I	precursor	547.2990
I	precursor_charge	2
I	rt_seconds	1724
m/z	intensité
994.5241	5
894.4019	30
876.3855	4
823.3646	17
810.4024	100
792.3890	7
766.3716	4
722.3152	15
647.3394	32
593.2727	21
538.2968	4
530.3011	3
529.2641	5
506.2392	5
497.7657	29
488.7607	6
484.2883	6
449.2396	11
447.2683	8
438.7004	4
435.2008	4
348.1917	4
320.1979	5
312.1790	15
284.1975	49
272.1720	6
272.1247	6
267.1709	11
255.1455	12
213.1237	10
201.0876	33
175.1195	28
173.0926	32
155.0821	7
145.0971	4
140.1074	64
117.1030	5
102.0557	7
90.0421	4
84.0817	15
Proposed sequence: VK(prop)YTPHHR 0.90
PTMs: propionylation on K2
Elemental formula: C50H76N16O12
Precursor mass error: +0.5 ppm
Share of listed intensity explained: 49%
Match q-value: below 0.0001
Protein match: Glutamine--tRNA ligase (QARS1, P47897)
Position in protein: 420-427
Observed mass: 1092.583 Da
Order not shown by the fragments: T4-P5
Peak annotations: y1 175.1195, b2-NH3 267.1709, b2 284.1975, y2 312.1790, K(prop)Y-CO internal 320.1979, K(prop)Y internal 348.1917, y3 449.2396, y7-H2O++ 488.7607, y7++ 497.7657, y4-NH3 529.2641, b4-H2O 530.3011, precursor-H2O++ 538.2968, y5 647.3394, y6-H2O 792.3890, y6 810.4024, y7 994.5241

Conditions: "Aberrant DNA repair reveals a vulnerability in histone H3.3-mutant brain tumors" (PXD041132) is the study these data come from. Sampled organism(s): Homo sapiens. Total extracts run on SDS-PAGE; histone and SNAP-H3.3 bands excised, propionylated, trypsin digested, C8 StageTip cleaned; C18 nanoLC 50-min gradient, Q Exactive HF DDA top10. Recorded for this sample: strain: U2OS; material: cells (histone gel bands from total extract). The proteins had been digested by trypsin. Run on Q Exactive HF, fragmented with HCD.